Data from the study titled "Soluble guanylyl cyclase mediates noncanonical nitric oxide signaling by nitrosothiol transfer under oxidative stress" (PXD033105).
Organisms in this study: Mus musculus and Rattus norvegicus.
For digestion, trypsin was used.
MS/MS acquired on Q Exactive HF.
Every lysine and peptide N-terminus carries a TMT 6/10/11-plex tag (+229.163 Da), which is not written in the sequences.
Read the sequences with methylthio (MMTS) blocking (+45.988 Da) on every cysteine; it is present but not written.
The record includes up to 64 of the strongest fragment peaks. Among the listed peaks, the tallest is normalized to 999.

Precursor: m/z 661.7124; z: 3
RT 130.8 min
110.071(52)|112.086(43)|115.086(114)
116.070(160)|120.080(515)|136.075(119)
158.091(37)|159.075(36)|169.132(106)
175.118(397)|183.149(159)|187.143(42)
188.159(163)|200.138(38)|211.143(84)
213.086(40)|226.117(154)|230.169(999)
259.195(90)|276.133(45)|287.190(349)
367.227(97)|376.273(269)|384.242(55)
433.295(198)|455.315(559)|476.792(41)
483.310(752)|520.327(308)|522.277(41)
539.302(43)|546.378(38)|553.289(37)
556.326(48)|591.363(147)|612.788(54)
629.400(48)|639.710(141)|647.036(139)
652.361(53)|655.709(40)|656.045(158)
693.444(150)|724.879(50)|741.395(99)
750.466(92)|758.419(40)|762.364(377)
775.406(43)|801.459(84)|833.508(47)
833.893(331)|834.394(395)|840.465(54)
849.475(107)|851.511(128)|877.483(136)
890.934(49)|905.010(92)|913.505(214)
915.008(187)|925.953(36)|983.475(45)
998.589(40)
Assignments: 175.118 y1 | 556.326 y4 | 758.419 y6 | 287.190 b1 | 384.242 b2 | 483.310 b3 | 693.444 b5 | 750.466 b6 | 851.511 b7 | 998.589 b8 | 905.010 b15^2 | 158.091 y1-NH3 | 539.302 y4-NH3 | 741.395 y6-NH3 | 840.465 y7-NH3 | 833.508 b7-H2O | 259.195 a1 | 455.315 a3 | 655.709 precursor-H2O^3 | 112.086 imm(R-NH3) | 120.080 imm(F) | 230.169 cleaved tag
ID: GPVPLGTFQVTTPQRR
Confidence: 0.99
Also possible: nothing close
Formula: C86[13C]4H148N25[15N]O24
Calculated monoisotopic mass: 1982.1264 Da
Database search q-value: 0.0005